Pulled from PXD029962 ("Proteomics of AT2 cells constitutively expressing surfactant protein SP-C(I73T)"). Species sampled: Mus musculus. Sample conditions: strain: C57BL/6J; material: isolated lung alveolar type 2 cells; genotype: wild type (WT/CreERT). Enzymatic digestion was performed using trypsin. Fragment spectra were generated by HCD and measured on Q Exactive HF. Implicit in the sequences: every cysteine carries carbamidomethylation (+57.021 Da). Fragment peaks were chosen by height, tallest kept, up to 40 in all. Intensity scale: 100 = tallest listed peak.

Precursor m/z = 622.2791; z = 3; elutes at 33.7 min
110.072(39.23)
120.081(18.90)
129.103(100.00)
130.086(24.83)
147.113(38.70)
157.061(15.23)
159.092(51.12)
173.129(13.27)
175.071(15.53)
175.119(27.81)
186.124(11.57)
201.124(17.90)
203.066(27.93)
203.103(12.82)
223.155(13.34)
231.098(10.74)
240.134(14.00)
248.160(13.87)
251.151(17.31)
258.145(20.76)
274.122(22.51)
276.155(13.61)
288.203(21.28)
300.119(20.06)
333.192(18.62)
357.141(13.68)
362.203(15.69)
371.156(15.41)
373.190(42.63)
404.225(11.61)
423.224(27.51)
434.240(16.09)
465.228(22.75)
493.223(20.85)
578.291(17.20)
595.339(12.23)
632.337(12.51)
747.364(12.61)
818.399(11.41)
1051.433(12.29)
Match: SDLPGSEKDNEDGSTWK [0.90]
Molecular formula: C77H117N21O33
Explained intensity: 39%
Bond coverage: 6 of 16
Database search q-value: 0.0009
Taxon: Mus musculus
Interpreted peaks:
- 129.103: y1-H2O
- 159.092: Imm-W
- 147.113: y1
- 203.066: b2
- 130.086: y1-NH3
- 333.192: y2
- 578.291: y5
- 434.240: y3
- 175.071: a2
- 371.156: PGSE internal
- 1051.433: y9